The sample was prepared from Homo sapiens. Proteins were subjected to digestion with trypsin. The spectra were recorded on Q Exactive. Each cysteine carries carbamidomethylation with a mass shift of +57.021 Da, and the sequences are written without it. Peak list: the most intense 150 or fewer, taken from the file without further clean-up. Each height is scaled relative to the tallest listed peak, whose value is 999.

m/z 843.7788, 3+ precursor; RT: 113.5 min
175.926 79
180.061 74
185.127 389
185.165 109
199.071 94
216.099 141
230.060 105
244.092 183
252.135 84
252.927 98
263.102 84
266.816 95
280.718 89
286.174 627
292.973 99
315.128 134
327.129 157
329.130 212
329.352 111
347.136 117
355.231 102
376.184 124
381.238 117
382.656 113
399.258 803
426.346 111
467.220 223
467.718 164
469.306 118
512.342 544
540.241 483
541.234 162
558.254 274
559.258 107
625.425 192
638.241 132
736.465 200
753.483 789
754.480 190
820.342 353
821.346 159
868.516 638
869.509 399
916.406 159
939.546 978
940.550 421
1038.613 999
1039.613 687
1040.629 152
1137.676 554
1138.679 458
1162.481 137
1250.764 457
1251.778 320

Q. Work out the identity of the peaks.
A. 185.13 y1+; 199.07 b2-H2O+; 216.10 internal-SQ; 244.09 internal-DQ; 263.10 internal-DF; 286.17 y2+; 315.13 internal-ADQ; 327.13 b3-H2O+; 347.14 internal-CSV; 355.23 internal-QLL; 376.18 internal-DFI; 399.26 y3+; 512.34 y4+; 540.24 b5-H2O+; 558.25 b5+; 559.26 b5+ M+1; 625.43 y5+; 736.47 y6-NH3+; 753.48 y6+; 754.48 y6+ M+1; 820.34 b7+; 821.35 b7+ M+1; 868.52 y7+; 916.41 b8-NH3+; 939.55 y8+; 940.55 y8+ M+1; 1038.61 y9+; 1039.61 y9+ M+1; 1137.68 y10+; 1138.68 y10+ M+1; 1162.48 b10-H2O+; 1250.76 y11+; 1251.78 y11+ M+1

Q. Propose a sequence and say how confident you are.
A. ESQNVDFICSVLVVADQLLITR(+10) (prob. 99%)

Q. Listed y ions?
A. y1, y2, y3, y4, y5, y6, y7, y8, y9, y10 and y11.

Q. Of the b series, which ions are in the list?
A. b5 and b7.

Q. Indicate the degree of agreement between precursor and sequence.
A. theoretical_mz=843.7801; error=-1.5 ppm.

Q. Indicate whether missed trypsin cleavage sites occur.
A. Missed sites: 0.